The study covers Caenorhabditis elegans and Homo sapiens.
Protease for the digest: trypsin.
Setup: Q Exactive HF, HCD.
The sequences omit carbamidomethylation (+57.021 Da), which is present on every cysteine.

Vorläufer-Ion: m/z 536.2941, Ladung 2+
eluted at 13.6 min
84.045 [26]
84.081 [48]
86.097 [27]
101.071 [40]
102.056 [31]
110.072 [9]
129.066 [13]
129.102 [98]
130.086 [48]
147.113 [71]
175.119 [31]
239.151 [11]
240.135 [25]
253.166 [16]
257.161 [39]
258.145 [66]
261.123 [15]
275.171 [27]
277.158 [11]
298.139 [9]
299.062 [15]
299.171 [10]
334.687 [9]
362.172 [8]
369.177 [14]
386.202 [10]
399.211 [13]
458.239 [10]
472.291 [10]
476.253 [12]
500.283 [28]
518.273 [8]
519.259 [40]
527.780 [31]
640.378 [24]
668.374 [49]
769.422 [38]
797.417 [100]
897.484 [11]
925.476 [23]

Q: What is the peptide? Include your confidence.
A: LRETPAEQK
Confidence in the match: very strong, 99%
Other possibilities: n/a

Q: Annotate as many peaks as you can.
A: {"84.045": "Imm-E-H2O", "84.081": "Imm-K-NH3", "86.097": "Imm-L/I", "101.071": "Imm-Q", "102.056": "Imm-E", "129.102": "y1-H2O", "130.086": "y1-NH3", "147.113": "y1", "253.166": "b2-NH3", "257.161": "y2-H2O", "258.145": "y2-NH3", "275.171": "y2", "298.139": "int PAE", "299.171": "b5++", "334.687": "b6++", "386.202": "y3-H2O", "399.211": "b7++", "472.291": "a4", "500.283": "b4", "527.780": "precursor-NH3++", "640.378": "a6", "668.374": "b6", "769.422": "a7", "797.417": "b7", "897.484": "a8", "925.476": "b8"}

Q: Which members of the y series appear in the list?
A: y1 and y2.

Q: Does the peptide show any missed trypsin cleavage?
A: The missed-cleavage count is 1, with no cut after R2.